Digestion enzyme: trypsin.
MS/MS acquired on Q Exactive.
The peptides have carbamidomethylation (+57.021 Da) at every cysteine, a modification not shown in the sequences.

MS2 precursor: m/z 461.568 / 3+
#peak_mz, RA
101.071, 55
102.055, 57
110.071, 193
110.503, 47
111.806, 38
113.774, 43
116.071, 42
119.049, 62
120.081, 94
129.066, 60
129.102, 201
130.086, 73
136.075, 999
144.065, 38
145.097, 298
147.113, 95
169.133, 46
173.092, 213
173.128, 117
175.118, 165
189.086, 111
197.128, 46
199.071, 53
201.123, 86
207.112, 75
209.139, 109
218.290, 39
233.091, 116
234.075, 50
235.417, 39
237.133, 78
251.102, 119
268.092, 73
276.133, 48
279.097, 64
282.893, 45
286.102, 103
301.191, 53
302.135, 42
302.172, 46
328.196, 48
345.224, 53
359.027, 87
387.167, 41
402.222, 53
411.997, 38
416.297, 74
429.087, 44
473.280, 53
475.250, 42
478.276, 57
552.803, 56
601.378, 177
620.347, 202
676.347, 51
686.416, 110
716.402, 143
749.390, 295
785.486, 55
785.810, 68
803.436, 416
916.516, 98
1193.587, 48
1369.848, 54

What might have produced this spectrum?
YDTSLSDGQLRK, confident, 99%

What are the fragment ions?
147.113 y1; 416.297 y3; 601.378 y5; 301.191 y5 2+; 716.402 y6; 803.436 y7; 402.222 y7 2+; 916.516 y8; 552.803 y10 2+; 279.097 b2; 129.102 y1-H2O; 130.086 y1-NH3; 251.102 a2; 302.172 int TSL; 101.071 immonium Q; 136.075 immonium Y

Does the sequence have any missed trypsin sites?
Missed cleavage count: 1; located after R11.

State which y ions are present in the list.
y1, y3, y5, y6, y7, y8 and y10.

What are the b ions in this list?
b2.